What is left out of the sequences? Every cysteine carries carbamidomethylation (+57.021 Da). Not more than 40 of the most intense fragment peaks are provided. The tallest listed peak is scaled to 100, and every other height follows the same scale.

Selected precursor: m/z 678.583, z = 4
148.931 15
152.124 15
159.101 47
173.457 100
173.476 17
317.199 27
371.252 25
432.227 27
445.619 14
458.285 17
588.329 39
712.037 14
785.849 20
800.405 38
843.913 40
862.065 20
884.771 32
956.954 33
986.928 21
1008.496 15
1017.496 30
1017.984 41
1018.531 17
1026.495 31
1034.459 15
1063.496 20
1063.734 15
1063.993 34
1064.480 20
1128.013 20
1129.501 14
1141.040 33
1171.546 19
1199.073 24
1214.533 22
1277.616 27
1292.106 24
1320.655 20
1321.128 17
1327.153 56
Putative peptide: LWDRDPEPTPCWDGLDRQSLVR 90%
Mods: only the fixed ones
Formula: C118H179N35O37S
Matched intensity: 44%
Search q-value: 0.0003
Observed mass: 2710.303 Da
Fragment matches: 159.101 -> z1, 843.913 -> z14(2+), 588.329 -> c4, 800.405 -> c6, 1063.993 -> c17(2+), 1141.040 -> z19(2+), 956.954 -> z16(2+), 1026.495 -> c8, 317.199 -> c2, 432.227 -> c3, 1277.616 -> c21(2+), 371.252 -> z3, 1128.013 -> c18(2+), 785.849 -> c12(2+), 1171.546 -> c19(2+), 458.285 -> z4

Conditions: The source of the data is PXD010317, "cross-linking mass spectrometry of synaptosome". The sample derives from Mus musculus. The sample: run type: fraction series; strain: C57BL/6; material: cerebellum; extract: synaptosome fraction; treatment: DSSO cross-linking; fraction: SCX fraction 19. Cleaved with trypsin. How were the spectra acquired? On LTQ Orbitrap Elite, using ETD.